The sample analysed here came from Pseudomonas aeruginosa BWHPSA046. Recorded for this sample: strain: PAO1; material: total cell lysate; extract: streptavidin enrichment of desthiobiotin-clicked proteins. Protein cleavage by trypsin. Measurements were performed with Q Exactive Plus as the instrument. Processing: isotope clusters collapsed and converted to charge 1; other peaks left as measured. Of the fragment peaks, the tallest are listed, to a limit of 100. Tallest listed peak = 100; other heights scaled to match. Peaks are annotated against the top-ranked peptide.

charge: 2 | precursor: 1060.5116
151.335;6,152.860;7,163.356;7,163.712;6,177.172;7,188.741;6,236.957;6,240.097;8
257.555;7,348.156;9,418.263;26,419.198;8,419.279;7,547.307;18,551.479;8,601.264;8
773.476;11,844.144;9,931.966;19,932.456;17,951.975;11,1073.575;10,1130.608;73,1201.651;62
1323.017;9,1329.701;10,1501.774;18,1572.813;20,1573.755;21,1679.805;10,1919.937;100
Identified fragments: y4 at 418.263; y5 at 547.307; y7 at 773.476; y10 at 1073.575; y11 at 1130.608; y12 at 1201.651; y13 at 1329.701; y14 at 1501.774; y15 at 1572.813; y18 at 1919.937; y18-17^2 at 951.975; b6-18 at 601.264; internal PSY at 348.156
Candidate: EAPSYAD[Carbamidomethyl]QAGGNELLETGIK
Confidence in the match: 85%
Error: +0.8 ppm; Matched intensity: 69%; Cleavages seen: 10 of 19; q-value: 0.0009; Taxon: Pseudomonas aeruginosa; Observed mass: 2119.009 Da; Residues the ladder does not order: E1-A2, P3-Y5, G11-E13, T17-K20